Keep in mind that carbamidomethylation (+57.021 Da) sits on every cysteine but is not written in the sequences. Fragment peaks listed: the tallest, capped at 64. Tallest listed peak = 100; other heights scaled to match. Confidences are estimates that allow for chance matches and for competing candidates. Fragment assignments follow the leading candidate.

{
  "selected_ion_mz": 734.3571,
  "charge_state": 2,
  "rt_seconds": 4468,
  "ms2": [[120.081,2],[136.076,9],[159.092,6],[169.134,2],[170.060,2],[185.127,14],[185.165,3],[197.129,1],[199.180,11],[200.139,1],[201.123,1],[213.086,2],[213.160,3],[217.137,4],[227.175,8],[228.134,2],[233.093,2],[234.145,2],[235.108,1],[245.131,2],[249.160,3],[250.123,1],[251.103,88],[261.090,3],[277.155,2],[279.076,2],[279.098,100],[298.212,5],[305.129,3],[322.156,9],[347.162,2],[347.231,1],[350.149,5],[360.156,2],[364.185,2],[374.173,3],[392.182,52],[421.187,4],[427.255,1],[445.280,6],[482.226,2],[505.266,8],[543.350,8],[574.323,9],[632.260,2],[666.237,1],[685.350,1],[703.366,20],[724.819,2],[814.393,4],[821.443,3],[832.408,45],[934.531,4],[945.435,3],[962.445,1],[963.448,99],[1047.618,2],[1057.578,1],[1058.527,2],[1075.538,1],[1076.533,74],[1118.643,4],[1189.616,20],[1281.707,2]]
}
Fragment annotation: 185.13 = y(1)+ +R[Label:13C(6)15N(4)], 298.21 = y(2)+ +I, 445.28 = y(3)+ +F, 574.32 = y(4)+ +E, 703.37 = y(5)+ +E, 832.41 = y(6)+ +E, 963.45 = y(7)+ +M, 482.23 = y(7)++, 1076.53 = y(8)+ +L, 1189.62 = y(9)+ +L, 279.10 = b(2)+ +DY, 392.18 = b(3)+ +L, 505.27 = b(4)+ +L, 685.35 = y(5)-H2O+, 814.39 = y(6)-H2O+, 945.44 = y(7)-H2O+, 1058.53 = y(8)-H2O+, 261.09 = b(2)-H2O+, 374.17 = b(3)-H2O+, 251.10 = a(2)+, 364.19 = a(3)+, 199.18 = internal LL-CO, 217.14 = internal LM-CO, 227.18 = internal LL, 245.13 = internal LM, 249.16 = internal YL-CO, 277.16 = internal YL, 120.08 = F immonium, 136.08 = Y immonium
Possible sequences:
1. DYLLMEEEFIR[Label:13C(6)15N(4)] (very high, 99%)
Mods: a heavy SILAC label on R11
Elemental formula: C60[13C]6H100N10[15N]4O21S
Calculated monoisotopic mass: 1466.6991 Da
Error: +0.4 ppm
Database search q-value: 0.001
Protein's organism: Homo sapiens
Precursor neutral mass: 1466.700 Da

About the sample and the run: organism=Homo sapiens. The study asks how the E3 ligase adaptor ASB11 controls purinosome formation through ubiquitination of the purine synthesis enzyme PAICS. Cells overexpressing ASB11 (heavy SILAC) or an empty vector (light SILAC) were treated with MG132 and mixed, and ubiquitinated peptides were enriched to map ASB11 substrates. Proteolysis: trypsin. Spectra were acquired by HCD fragmentation.